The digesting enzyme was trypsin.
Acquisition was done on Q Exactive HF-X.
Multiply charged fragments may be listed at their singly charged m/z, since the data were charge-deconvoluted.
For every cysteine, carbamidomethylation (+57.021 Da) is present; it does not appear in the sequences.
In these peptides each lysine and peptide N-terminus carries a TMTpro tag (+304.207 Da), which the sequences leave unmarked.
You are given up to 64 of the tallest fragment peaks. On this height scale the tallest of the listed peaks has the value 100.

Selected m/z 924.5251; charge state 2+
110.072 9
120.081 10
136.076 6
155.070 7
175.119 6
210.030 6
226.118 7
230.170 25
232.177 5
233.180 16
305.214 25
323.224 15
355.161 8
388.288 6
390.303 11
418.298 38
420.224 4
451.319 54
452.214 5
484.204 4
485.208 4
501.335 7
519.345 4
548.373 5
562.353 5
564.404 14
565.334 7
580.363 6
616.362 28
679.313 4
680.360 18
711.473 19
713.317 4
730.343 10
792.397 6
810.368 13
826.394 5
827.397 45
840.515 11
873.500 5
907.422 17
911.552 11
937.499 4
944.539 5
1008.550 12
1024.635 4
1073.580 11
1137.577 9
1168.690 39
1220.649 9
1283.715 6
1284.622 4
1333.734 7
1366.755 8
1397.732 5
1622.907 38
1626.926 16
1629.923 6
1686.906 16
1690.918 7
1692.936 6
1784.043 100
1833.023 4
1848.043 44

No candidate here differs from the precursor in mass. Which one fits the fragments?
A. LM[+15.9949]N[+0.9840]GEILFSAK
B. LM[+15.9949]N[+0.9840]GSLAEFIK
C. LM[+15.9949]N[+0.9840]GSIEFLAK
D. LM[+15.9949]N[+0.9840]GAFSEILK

B, LM[+15.9949]N[+0.9840]GSLAEFIK. b and y ions matched in the spectrum: 7 for A, 14 for B, 10 for C and 9 for D.

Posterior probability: 0.99
Peak labels:
120.081,F immonium
305.214,intact tag
390.303,a1
418.298,b1
451.319,y1
501.335,b2-CH4SO
564.404,y2
565.334,b2
616.362,b3-CH4SO
680.360,b3
711.473,y3
840.515,y4
873.500,b6-CH4SO
911.552,y5
937.499,b6
944.539,b7-CH4SO
1024.635,y6
1073.580,b8-CH4SO
1137.577,b8
1168.690,y8
1220.649,b9-CH4SO
1283.715,y9
1333.734,b10-CH4SO
1366.755,y10-CH4SO
1397.732,b10
1848.043,prec